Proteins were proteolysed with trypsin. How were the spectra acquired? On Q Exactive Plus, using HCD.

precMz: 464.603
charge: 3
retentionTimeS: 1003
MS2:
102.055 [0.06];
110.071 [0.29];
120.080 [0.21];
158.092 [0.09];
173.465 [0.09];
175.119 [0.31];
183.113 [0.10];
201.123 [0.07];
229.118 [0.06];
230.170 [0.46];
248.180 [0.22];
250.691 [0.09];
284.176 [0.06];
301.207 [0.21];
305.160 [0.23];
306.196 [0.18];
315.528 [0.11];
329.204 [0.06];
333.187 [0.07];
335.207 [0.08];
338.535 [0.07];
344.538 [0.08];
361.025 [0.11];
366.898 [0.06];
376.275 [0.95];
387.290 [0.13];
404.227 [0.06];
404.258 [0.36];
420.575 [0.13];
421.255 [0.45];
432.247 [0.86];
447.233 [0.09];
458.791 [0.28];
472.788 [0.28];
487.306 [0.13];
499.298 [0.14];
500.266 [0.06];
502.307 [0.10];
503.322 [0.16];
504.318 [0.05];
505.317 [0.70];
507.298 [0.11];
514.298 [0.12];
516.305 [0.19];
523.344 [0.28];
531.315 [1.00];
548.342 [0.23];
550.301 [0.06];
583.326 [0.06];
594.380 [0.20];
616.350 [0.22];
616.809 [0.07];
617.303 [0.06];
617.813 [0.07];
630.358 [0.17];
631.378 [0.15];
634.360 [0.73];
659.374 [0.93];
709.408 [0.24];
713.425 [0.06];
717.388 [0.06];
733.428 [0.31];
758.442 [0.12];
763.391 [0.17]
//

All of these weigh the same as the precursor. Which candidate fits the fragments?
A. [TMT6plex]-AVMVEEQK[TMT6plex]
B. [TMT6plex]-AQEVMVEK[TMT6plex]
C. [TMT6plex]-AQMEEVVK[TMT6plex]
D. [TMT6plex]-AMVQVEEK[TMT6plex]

Chosen: D ([TMT6plex]-AMVQVEEK[TMT6plex]).

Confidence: confident
Assigned peaks:
b3+ 531.315
y1+ 376.275
b4+ 659.374
b2+ 432.247
y3+ 634.360
y2+ 505.317
whole tag 230.170
y4+ 733.428
y3-H2O+ 616.350
b1+ 301.207
a3+ 503.322
a4+ 631.378
y2-H2O+ 487.306
b5+ 758.442
internal VE-CO 201.123
imm(E) 102.055
internal VE 229.118